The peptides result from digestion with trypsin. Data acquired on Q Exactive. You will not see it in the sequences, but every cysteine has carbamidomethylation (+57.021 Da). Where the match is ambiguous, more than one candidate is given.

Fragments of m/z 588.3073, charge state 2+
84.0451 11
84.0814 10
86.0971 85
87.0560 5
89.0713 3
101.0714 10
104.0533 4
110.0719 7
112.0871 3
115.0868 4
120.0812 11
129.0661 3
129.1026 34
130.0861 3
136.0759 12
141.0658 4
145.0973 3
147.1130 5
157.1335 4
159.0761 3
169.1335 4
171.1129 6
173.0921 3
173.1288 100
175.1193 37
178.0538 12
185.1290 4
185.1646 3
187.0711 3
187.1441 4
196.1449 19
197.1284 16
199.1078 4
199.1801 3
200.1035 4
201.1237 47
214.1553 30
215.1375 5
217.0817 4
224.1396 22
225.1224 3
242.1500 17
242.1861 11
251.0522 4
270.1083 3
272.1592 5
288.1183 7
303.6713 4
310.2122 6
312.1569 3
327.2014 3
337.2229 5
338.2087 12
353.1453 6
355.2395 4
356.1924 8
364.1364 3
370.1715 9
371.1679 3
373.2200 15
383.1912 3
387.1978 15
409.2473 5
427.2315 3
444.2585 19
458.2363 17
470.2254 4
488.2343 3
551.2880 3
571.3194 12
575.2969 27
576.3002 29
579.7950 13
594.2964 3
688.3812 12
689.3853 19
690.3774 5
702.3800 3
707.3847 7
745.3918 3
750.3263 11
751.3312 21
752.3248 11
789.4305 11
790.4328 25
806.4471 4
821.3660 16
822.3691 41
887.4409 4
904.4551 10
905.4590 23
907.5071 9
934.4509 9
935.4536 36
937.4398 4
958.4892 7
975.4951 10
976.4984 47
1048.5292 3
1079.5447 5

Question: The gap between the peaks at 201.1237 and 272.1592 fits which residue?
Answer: Gap: 71.0355 | Match: alanine (A) | Residue mass: 71.0371

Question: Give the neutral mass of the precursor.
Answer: The calculation (m/z − 1.00728) × 2 returns 1174.600 Da.

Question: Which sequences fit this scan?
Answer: SLADTLMAPTR (0.99)

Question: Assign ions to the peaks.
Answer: 175.1193 -> y1, 373.2200 -> y3, 444.2585 -> y4, 575.2969 -> y5, 688.3812 -> y6, 789.4305 -> y7, 904.4551 -> y8, 975.4951 -> y9, 201.1237 -> b2, 272.1592 -> b3, 488.2343 -> b5, 356.1924 -> y3-NH3, 427.2315 -> y4-NH3, 470.2254 -> b5-H2O, 173.1288 -> a2, 579.7950 -> parent-NH3++, 270.1083 -> int ADT-H2O, 288.1183 -> int ADT, 86.0971 -> imm. L/I, 104.0533 -> imm. M, 112.0871 -> imm. R-NH3

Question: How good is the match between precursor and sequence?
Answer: By calculation the m/z is 588.3081, which means an error of -1.3 ppm.